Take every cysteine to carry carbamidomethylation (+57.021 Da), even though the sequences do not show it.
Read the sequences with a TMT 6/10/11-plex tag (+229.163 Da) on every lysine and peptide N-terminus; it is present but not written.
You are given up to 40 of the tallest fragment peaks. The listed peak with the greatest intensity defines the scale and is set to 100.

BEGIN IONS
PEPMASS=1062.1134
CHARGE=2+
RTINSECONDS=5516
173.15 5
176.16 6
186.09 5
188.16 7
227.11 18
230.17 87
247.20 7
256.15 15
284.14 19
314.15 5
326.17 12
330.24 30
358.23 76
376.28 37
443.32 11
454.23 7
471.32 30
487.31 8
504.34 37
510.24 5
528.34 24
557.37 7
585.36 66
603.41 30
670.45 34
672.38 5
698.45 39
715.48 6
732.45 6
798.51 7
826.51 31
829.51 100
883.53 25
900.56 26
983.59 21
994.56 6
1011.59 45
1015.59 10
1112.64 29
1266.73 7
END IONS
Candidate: QLGGIQGQPWPEVQK
Match confidence: 0.99
Chemical formula: C91[13C]8H157N23[15N]2O26
Calculated monoisotopic mass: 2122.1941 Da
Share of listed intensity explained: 93%
Bond coverage: 14 of 14
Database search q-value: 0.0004
Taxon: Desulfitobacterium hafniense
Neutral mass: 2122.212 Da
Annotation: y1 at 376.28 | y2 at 504.34 | y3 at 603.41 | y4 at 732.45 | y5 at 829.51 | y6 at 1015.59 | y7 at 1112.64 | b1 at 358.23 | b2 at 471.32 | b3 at 528.34 | b4 at 585.36 | b5 at 698.45 | b6 at 826.51 | b7 at 883.53 | b8 at 1011.59 | y2-NH3 at 487.31 | b8-NH3 at 994.56 | a1 at 330.24 | a2 at 443.32 | a4 at 557.37 | a5 at 670.45 | a6 at 798.51 | a8 at 983.59 | int(QG) at 186.09 | int(PE) at 227.11 | int(PW-CO) at 256.15 | int(PW) at 284.14 | int(QGQ) at 314.15 | int(PEV) at 326.17 | int(PEVQ) at 454.23 | int(PWPE) at 510.24 | intact tag at 230.17

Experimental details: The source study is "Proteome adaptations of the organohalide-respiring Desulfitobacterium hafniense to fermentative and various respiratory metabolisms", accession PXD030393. Biological source: Desulfitobacterium hafniense DCB-2. The protease here was trypsin. The instrument in this experiment was Orbitrap Fusion Lumos; ions were fragmented by HCD.